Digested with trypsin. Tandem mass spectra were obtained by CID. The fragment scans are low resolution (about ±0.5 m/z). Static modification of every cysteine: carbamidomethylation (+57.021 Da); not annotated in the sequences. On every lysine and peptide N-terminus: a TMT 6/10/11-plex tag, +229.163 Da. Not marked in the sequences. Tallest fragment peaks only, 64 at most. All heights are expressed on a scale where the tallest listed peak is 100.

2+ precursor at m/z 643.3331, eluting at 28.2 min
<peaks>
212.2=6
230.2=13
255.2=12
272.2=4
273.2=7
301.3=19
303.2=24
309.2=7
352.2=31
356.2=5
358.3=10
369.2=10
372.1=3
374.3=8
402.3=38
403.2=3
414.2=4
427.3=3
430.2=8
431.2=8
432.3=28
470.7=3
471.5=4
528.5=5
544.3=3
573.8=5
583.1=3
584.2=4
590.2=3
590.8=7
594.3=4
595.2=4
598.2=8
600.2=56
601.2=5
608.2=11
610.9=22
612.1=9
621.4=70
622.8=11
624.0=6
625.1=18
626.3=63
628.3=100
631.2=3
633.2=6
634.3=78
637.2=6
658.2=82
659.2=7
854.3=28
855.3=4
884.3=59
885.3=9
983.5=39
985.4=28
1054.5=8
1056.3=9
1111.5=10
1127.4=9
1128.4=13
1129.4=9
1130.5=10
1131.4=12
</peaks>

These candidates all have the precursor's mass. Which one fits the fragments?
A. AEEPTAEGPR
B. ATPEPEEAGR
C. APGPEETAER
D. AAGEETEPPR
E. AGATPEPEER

Candidate B, ATPEPEEAGR.

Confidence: 99%
Matched peaks: y3 (303.2), y4 (432.3), y6 (658.2), y8 (884.3), y9 (985.4), b1 (301.3), b2 (402.3), b4 (628.3), b6 (854.3), b7 (983.5), b8 (1054.5), b9 (1111.5), y4-18 (414.2), y5-17 (544.3), a1 (273.2), a2 (374.3), precursor-18^2 (634.3), b2+i (403.2), y6+i (659.2), b6+i (855.3), y8+i (885.3)